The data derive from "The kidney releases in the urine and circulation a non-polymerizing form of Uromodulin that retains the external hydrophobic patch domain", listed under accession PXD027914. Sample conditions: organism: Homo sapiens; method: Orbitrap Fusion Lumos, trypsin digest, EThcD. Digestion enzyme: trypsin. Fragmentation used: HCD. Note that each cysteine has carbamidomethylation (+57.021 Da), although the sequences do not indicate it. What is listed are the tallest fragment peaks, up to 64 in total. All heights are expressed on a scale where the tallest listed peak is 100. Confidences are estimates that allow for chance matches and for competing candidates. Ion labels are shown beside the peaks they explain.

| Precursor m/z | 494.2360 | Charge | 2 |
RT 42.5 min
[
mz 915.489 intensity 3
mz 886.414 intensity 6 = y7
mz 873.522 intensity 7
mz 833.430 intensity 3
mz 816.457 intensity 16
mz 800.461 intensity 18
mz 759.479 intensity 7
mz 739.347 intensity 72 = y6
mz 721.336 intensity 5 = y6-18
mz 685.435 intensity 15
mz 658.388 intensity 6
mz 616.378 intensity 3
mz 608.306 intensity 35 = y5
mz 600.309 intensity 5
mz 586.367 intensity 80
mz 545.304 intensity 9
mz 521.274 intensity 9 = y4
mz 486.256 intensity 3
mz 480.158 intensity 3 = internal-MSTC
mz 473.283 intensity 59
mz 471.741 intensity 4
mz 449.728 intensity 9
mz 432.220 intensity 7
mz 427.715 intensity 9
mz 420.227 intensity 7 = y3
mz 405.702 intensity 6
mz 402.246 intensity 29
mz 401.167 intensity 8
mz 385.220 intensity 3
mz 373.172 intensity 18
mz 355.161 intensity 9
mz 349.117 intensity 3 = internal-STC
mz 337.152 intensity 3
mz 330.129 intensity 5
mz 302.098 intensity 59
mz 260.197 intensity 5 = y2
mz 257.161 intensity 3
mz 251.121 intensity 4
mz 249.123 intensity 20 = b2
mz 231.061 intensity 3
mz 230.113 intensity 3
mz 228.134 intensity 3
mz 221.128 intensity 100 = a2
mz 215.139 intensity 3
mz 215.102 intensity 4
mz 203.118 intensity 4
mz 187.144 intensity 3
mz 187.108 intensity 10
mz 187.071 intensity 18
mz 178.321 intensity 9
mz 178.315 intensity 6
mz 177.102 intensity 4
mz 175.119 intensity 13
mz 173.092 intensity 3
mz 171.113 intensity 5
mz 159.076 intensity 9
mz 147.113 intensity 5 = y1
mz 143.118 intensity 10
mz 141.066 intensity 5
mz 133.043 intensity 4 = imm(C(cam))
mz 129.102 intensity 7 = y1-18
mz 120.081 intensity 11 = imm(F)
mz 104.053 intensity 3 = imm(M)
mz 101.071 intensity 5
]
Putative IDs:
- TFMSTCLK - 99%
Modifications: only the fixed ones
Precursor error: +0.9 ppm
Matched intensity: 36%
Order taken from the database: none